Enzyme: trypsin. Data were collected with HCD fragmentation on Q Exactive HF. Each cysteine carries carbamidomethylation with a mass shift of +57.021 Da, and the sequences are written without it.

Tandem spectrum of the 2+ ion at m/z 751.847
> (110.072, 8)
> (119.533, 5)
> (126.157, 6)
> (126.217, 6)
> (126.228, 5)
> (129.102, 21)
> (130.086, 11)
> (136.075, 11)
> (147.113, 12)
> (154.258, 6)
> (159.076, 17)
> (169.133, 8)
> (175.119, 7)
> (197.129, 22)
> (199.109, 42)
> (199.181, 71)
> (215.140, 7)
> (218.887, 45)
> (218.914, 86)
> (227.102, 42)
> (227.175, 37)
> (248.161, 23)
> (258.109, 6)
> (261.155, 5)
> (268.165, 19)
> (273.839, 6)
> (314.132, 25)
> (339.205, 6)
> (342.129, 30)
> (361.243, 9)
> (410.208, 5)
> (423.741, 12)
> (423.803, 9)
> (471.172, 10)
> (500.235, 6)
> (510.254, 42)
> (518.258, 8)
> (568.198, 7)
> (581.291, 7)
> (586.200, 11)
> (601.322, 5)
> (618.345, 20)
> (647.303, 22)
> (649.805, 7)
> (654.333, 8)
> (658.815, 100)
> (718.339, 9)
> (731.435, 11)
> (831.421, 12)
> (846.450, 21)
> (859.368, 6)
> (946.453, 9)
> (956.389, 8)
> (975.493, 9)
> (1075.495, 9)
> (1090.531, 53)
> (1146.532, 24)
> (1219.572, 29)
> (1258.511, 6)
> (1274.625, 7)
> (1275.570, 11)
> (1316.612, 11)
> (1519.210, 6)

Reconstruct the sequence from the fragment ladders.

Precursor record: m/z 751.847 | charge 2+ | neutral mass 1501.679 Da.

The y ladder begins at 19.018 (water plus a proton) and is read from the C-terminus:
y1 147.113: +128.095 = K
y2 248.161: +101.048 = T
y3 361.243: +113.082 = L/I
y5 618.345: +257.102 = a gap that may be A + W, or C(+57.02) + P, or E + Q (this step gives no order)
y6 731.435: +113.090 = L/I
y7 846.450: +115.015 = D
y8 975.493: +129.043 = E
y9 1090.531: +115.038 = D
y10 1219.572: +129.041 = E
y11 1316.612: +97.040 = P
Gap from the last y ion to MH+: 186.07 = a gap that may be W, or A + D, or E + G (this step gives no order)

So far the sequence reads <gap 186.07>PEDEDL<gap 257.102>LTK, with masses in place of the unread parts. Leu and Ile weigh the same, so both are written L.

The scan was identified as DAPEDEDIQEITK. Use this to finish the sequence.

186.07: DA, 186.064 by calculation
257.102: QE, 257.101 by calculation
Peptide mass: 1501.678 Da (calculated).

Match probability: 99%
Peak assignments: {"y11++": 658.815, "y9": 1090.531, "internal PED": 342.129, "y10": 1219.572, "y2": 248.161, "y1-H2O": 129.102, "y7": 846.450, "y5": 618.345, "a2": 159.076, "y1": 147.113, "internal PEDED": 586.200, "y6": 731.435, "y11": 1316.612, "y1-NH3": 130.086, "internal PEDE": 471.172, "y8": 975.493, "y3": 361.243, "y11-H2O++": 649.805, "y5-NH3": 601.322}